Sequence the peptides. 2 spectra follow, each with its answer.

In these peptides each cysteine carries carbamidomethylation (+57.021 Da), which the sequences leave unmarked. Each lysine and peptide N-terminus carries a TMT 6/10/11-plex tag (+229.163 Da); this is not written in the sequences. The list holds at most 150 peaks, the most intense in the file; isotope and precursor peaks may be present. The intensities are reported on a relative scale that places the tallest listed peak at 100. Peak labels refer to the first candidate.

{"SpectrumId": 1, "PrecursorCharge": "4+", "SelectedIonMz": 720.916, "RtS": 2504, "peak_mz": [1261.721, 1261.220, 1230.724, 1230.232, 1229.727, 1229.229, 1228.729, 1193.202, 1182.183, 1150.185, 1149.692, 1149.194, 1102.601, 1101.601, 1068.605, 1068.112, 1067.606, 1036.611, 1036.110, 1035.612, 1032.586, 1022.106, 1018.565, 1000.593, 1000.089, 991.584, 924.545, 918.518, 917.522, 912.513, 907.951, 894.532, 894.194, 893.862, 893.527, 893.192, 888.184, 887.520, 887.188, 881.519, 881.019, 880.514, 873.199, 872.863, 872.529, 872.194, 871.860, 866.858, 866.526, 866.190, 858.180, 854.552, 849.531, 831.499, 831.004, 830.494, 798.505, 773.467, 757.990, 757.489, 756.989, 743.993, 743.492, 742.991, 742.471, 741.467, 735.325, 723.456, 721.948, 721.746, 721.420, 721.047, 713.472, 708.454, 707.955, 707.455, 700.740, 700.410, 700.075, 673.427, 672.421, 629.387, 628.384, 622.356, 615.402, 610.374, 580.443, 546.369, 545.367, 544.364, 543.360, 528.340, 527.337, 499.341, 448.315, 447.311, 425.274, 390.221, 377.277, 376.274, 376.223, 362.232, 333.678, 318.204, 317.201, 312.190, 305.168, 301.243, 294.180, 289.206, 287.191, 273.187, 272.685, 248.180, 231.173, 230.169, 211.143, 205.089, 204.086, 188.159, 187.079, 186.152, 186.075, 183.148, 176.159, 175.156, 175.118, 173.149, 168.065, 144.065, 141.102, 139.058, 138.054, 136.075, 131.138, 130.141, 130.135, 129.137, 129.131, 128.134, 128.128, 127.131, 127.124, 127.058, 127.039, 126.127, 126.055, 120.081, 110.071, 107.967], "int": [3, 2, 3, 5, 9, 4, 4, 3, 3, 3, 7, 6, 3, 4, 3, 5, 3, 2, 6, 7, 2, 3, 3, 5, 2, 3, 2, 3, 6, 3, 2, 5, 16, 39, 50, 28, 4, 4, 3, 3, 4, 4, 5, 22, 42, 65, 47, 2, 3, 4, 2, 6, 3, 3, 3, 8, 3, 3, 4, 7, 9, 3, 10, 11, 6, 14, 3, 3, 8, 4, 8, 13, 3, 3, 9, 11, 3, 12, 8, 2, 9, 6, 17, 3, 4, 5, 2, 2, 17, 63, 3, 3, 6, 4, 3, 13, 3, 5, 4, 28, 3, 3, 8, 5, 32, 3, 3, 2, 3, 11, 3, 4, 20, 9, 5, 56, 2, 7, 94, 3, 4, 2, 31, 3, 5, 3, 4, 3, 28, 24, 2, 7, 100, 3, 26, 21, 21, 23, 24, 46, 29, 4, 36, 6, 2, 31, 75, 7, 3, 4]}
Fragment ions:
* 376.274 = y1
* 447.311 = y2
* 544.364 = y3
* 272.685 = y3^2
* 615.402 = y4
* 672.421 = y5
* 773.467 = y6
* 830.494 = y7
* 917.522 = y8
* 1018.565 = y9
* 912.513 = y14^2
* 317.201 = b1
* 527.337 = b3
* 628.384 = b4
* 741.467 = b5
* 854.552 = b6
* 707.455 = b9^2
* 756.989 = b10^2
* 924.545 = b13^2
* 1067.606 = b17^2
* 1101.601 = y10-CH4SO
* 880.514 = y14-CH4SO^2
* 610.374 = b4-H2O
* 723.456 = b5-H2O
* 289.206 = a1
* 499.341 = a3
* 713.472 = a5
* 138.054 = oxonium HexNAc fragment
* 144.065 = oxonium HexNAc fragment
* 168.065 = oxonium HexNAc-2H2O
* 186.075 = oxonium HexNAc-H2O
* 204.086 = oxonium HexNAc
* 893.192 = Y0^3
* 183.148 = int PI-CO
* 211.143 = int PI
* 294.180 = int PIT-H2O
* 312.190 = int PIT
* 425.274 = int PITI
* 230.169 = cleaved tag
* 126.127 = tag reporter
* 127.124 = tag reporter
* 127.131 = tag reporter
* 128.128 = tag reporter
* 128.134 = tag reporter
* 129.131 = tag reporter
* 129.137 = tag reporter
* 130.135 = tag reporter
* 130.141 = tag reporter
* 131.138 = tag reporter
* 139.058 = oxonium HexNAc fragment isotope
* 187.079 = oxonium HexNAc-H2O isotope
* 205.089 = oxonium HexNAc isotope
* 231.173 = cleaved tag isotope
* 273.187 = y3^2 isotope
* 318.204 = b1 isotope
* 377.277 = y1 isotope
* 448.315 = y2 isotope
* 528.340 = b3 isotope
* 545.367 = y3 isotope
* 546.369 = y3 2nd isotope
* 629.387 = b4 isotope
* 673.427 = y5 isotope
* 707.955 = b9^2 isotope
* 708.454 = b9^2 2nd isotope
* 742.471 = b5 isotope
* 757.489 = b10^2 isotope
* 757.990 = b10^2 2nd isotope
* 831.499 = y7 isotope
* 881.019 = y14-CH4SO^2 isotope
* 881.519 = y14-CH4SO^2 2nd isotope
* 893.527 = Y0^3 isotope
* 893.862 = Y0^3 2nd isotope
* 894.194 = Y0^3 3rd isotope
* 918.518 = y8 isotope
* 1068.112 = b17^2 isotope
* 1068.605 = b17^2 2nd isotope
* 1102.601 = y10-CH4SO isotope
Likeliest peptide: SPITIITTKVM[+15.9949]TSGTGAPAK with O-linked sugar of composition HexNAc1 (+203.079 Da) (unlocalised), probable, 90%
Measured neutral mass: 2879.635 Da

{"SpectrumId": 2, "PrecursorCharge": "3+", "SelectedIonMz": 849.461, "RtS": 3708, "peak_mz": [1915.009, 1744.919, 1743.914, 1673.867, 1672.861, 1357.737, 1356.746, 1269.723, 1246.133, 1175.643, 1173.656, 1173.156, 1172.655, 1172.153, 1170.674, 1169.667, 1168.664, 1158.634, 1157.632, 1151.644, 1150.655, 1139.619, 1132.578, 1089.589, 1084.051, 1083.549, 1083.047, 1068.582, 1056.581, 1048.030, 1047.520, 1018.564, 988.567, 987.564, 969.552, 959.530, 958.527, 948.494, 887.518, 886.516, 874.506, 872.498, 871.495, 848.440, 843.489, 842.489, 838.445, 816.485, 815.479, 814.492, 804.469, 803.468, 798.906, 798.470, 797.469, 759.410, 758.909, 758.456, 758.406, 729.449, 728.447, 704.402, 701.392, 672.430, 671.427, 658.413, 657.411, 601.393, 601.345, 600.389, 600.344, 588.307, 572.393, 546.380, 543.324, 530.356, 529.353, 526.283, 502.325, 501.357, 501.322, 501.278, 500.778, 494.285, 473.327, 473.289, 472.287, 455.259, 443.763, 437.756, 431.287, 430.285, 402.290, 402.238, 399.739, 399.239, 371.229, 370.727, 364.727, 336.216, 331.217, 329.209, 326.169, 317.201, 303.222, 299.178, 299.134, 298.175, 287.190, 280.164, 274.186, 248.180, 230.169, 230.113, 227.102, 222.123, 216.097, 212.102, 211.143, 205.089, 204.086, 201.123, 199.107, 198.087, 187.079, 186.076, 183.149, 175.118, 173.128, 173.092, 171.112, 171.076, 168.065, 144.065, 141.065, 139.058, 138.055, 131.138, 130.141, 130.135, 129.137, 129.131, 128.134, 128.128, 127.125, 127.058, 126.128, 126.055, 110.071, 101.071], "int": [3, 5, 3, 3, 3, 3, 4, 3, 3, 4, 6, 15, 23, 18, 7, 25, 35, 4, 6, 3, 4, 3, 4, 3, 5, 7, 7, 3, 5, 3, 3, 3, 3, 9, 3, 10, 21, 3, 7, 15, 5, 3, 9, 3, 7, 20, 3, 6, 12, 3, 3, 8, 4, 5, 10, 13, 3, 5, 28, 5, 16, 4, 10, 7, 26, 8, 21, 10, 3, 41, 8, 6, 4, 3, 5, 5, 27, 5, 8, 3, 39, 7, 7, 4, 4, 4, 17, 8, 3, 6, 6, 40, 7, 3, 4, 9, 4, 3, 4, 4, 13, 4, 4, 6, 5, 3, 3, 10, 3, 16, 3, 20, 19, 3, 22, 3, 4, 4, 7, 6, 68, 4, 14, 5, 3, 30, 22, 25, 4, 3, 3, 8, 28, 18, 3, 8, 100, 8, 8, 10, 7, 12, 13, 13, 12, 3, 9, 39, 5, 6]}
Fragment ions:
* 175.118 = y1
* 274.186 = y2
* 472.287 = y4
* 543.324 = y5
* 600.344 = y6
* 701.392 = y7
* 758.406 = y8
* 871.495 = y9
* 958.527 = y10
* 1168.664 = y12
* 1356.746 = y14
* 1743.914 = y19
* 331.217 = b1
* 430.285 = b2
* 501.322 = b3
* 600.389 = b4
* 671.427 = b5
* 758.456 = b6
* 815.479 = b7
* 886.516 = b8
* 987.564 = b9
* 1175.643 = b11
* 455.259 = y4-NH3
* 1150.655 = y12-H2O
* 1151.644 = y12-NH3
* 797.469 = b7-H2O
* 969.552 = b9-H2O
* 1056.581 = b10-H2O
* 1157.632 = b11-H2O
* 303.222 = a1
* 402.290 = a2
* 473.327 = a3
* 572.393 = a4
* 138.055 = oxonium HexNAc fragment
* 144.065 = oxonium HexNAc fragment
* 168.065 = oxonium HexNAc-2H2O
* 186.076 = oxonium HexNAc-H2O
* 204.086 = oxonium HexNAc
* 1172.153 = Y0^2
* 171.112 = int VA
* 173.092 = int AT
* 173.128 = int IS-CO
* 183.149 = int PI-CO
* 198.087 = int ASG-H2O
* 199.107 = int TP
* 201.123 = int IS
* 211.143 = int PI
* 212.102 = int GAT-H2O
* 216.097 = int ASG
* 230.113 = int GAT
* 280.164 = int PIS-H2O
* 298.175 = int PIS
* 371.229 = int ISIG
* 230.169 = cleaved tag
* 126.128 = tag reporter
* 127.125 = tag reporter
* 128.128 = tag reporter
* 128.134 = tag reporter
* 129.131 = tag reporter
* 129.137 = tag reporter
* 130.135 = tag reporter
* 130.141 = tag reporter
* 131.138 = tag reporter
* 139.058 = oxonium HexNAc fragment isotope
* 187.079 = oxonium HexNAc-H2O isotope
* 205.089 = oxonium HexNAc isotope
* 299.178 = int PIS isotope
* 431.287 = b2 isotope
* 473.289 = y4 isotope
* 502.325 = b3 isotope
* 601.345 = y6 isotope
* 601.393 = b4 isotope
* 672.430 = b5 isotope
* 759.410 = y8 isotope
* 798.470 = b7-H2O isotope
* 816.485 = b7 isotope
* 872.498 = y9 isotope
* 887.518 = b8 isotope
* 959.530 = y10 isotope
* 988.567 = b9 isotope
* 1158.634 = b11-H2O isotope
* 1169.667 = y12 isotope
* 1170.674 = y12 2nd isotope
* 1172.655 = Y0^2 isotope
* 1173.156 = Y0^2 2nd isotope
* 1173.656 = Y0^2 3rd isotope
* 1744.919 = y19 isotope
Likeliest peptide: TVAVASGATSTPISIGTGAPTVR plus O-linked sugar of composition HexNAc1 (+203.079 Da), site not determined, probable, 90%
Measured neutral mass: 2545.361 Da

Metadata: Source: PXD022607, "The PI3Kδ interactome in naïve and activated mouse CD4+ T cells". Origin (species): Mus musculus. Streptavidin pull-down of p110δ-AviTag or control from lysates; in-gel trypsin digestion; TMT10plex labelling; high-pH reversed-phase fractionation; nLC-MS/MS on Q Exactive Plus with HCD. Sample conditions: material: CD4+ T cell blasts; extract: streptavidin affinity purification; mixed: p110δ-AviTag vs control pull-down, unstimulated vs TCR-stimulated. Proteolytic enzyme: trypsin. Recorded with HCD fragmentation (instrument: Q Exactive Plus).